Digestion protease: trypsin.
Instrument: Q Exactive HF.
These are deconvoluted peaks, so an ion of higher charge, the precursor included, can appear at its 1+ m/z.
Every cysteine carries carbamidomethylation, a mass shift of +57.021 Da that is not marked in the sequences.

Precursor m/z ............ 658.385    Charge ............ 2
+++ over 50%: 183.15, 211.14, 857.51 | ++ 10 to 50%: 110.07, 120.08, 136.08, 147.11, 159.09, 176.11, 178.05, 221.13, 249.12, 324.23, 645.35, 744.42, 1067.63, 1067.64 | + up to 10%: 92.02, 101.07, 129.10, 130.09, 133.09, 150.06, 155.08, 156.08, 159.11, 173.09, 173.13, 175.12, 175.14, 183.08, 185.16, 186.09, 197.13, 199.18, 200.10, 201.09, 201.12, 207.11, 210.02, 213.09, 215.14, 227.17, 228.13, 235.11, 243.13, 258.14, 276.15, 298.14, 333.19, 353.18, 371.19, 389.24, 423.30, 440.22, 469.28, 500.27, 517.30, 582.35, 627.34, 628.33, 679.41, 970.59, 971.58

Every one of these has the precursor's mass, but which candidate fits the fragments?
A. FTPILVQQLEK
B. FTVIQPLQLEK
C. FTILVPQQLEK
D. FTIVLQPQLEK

A, which is FTPILVQQLEK. b and y ions matched: 10 for A, 6 for B, 7 for C and 6 for D.

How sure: confident, 99%
Explained peaks: 857.51 is y7, 120.08 is immonium F, 744.42 is y6, 221.13 is a2, 324.23 is internal PIL, 645.35 is y5, 147.11 is y1, 249.12 is b2, 1067.64 is y9, 628.33 is y5-17, 130.09 is y1-17, 970.59 is y8, 129.10 is y1-18, 517.30 is y4, 276.15 is y2, 389.24 is y3, 500.27 is y4-17, 371.19 is internal QLE, 101.07 is immonium Q, 353.18 is internal QLE-18, 258.14 is y2-18, 627.34 is y5-18, 469.28 is internal LVQQ, 423.30 is internal PILV, 679.41 is internal PILVQQ